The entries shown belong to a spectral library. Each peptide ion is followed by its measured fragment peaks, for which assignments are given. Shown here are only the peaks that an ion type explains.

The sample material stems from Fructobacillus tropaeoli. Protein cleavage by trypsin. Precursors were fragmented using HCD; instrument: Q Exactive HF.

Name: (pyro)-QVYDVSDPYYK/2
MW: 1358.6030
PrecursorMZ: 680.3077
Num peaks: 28
70.066 9 immonium P
72.081 25 immonium V
84.081 6 immonium K-NH3
129.102 8 y1-H2O
130.086 7 y1-NH3
136.076 100 immonium Y
147.113 13 y1
183.113 9 a2
187.108 10 int VS
211.107 2 b2
215.103 2 int DV
233.129 7 int PY-CO
251.102 7 int YD-CO
261.124 11 int PY
279.097 50 int YD
292.165 3 y2-H2O
300.119 3 int SDP
310.176 21 y2
374.170 11 b3
376.148 2 int DPY
424.186 6 int PYY
461.203 2 a4
463.184 4 int SDPY
473.243 2 y3
489.197 17 b4
570.292 40 y4
685.316 2 y5
772.354 7 y6
How sure: 99%

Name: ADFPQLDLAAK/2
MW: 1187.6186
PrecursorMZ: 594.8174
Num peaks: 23
70.066 30 immonium P
84.045 5 immonium Q-NH3
84.081 5 immonium K-NH3
86.097 90 immonium L/I
101.072 6 immonium Q
120.081 100 immonium F
129.103 12 y1-H2O
130.087 5 y1-NH3
147.113 13 y1
159.077 6 a2
185.129 3 int LA
187.071 8 b2
198.124 3 int PQ-CO
218.150 6 y2
226.119 14 int PQ
289.188 4 y3
402.271 6 y4
428.254 8 y8(2+)
454.230 6 int PQLD
517.299 5 y5
630.384 8 y6
758.445 5 y7
855.487 4 y8
How sure: 99%

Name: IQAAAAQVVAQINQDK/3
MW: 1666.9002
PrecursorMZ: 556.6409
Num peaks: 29
72.081 100 immonium V
84.045 14 immonium Q-NH3
84.081 3 immonium K-NH3
86.097 27 immonium L/I
101.071 16 immonium Q
129.102 4 y1-H2O
143.118 3 int VA-CO
147.113 3 y1
171.113 4 int VA
200.103 10 int QA
214.119 2 int AAA
225.123 3 b2-NH3
242.150 9 b2
262.140 3 y2
271.140 4 int QAA
285.156 3 int AAAA
299.171 4 int AQV
313.186 5 b3
342.177 3 int QAAA
373.174 3 y3-NH3
384.221 4 b4
390.198 3 y3
455.259 7 b5
487.215 2 y4-NH3
504.242 9 y4
526.298 5 b6
617.325 6 y5
654.357 6 b7
816.419 4 y7
How sure: 99%

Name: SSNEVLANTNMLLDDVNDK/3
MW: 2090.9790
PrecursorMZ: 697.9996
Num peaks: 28
60.045 5 a1
72.081 51 immonium V
74.061 9 y1(2+)
84.045 9 immonium E-H2O
84.081 5 immonium K-NH3
86.097 100 immonium L/I
87.056 32 immonium N
102.055 9 immonium E
104.053 27 immonium M
129.102 7 y1-H2O
147.076 7 a2
147.113 10 y1
175.071 5 b2
198.087 5 int NT-H2O
201.123 5 int EV-CO
216.097 14 int NT
229.117 4 int EV
244.091 12 int NE
262.139 7 y2
343.159 7 int NEV
359.157 5 y3-NH3
376.182 14 y3
418.158 12 b4
475.250 7 y4
590.276 7 y5
630.310 4 b6
705.305 10 y6
818.385 6 y7
How sure: 99%

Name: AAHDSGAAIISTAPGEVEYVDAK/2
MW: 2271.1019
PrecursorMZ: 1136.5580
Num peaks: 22
72.081 11 immonium V
84.081 30 immonium K-NH3
86.097 12 immonium L/I
110.072 100 immonium H
129.102 30 y1-H2O
136.076 15 immonium Y
147.112 38 y1
218.150 79 y2
253.093 49 int HD
262.129 29 b3-H2O
280.140 78 b3
333.178 51 y3
383.190 20 int PGEV
395.165 71 b4
432.246 40 y4
512.238 33 int PGEVE
521.211 17 b6-H2O
539.220 52 b6
595.305 26 y5
610.256 63 b7
681.293 88 b8
794.377 28 b9
How sure: 99%

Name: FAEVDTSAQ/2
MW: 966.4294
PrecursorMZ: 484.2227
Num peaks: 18
60.045 8 immonium S
72.082 11 immonium V
74.061 22 immonium T
84.045 34 immonium E-H2O
101.071 24 immonium Q
102.055 13 immonium E
120.081 51 immonium F
130.050 66 y1-NH3
147.076 100 y1
159.076 9 int SA
161.092 7 int TS-CO
171.077 6 int TS-H2O
189.087 6 int TS
191.118 18 a2
201.087 16 y2-NH3
218.114 18 y2
219.113 20 b2
348.155 15 b3
How sure: 99%